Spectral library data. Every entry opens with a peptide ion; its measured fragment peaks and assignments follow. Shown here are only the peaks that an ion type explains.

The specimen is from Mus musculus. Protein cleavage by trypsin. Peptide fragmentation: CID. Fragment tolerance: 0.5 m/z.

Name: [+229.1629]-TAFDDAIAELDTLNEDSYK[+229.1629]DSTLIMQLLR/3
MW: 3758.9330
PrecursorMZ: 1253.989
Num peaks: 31
664.37 25 b4
665.43 7 b4 isotope
779.41 33 b5
780.45 13 b5 isotope
850.38 11 b6
899.36 100 y13++
956.82 11 y14++
963.54 16 b7
964.56 7 b7 isotope
1034.57 12 b8
1035.54 5 b8 isotope
1074.65 44 y9
1075.67 27 y9 isotope
1078.45 9 y16++
1134.63 6 y17++
1163.63 13 b9
1164.60 6 b9 isotope
1185.14 31 y18++
1189.57 9 y10
1190.71 6 y10 isotope
1233.76 9 y19-H2O++
1391.64 22 b11
1392.72 14 b11 isotope
1399.50 14 y22++
1491.57 30 y24++
1548.63 13 y25++
1715.51 5 y28++
1797.02 8 y13
1798.12 6 y13 isotope
1963.95 14 b16
1964.93 14 b16 isotope
Posterior probability: 99%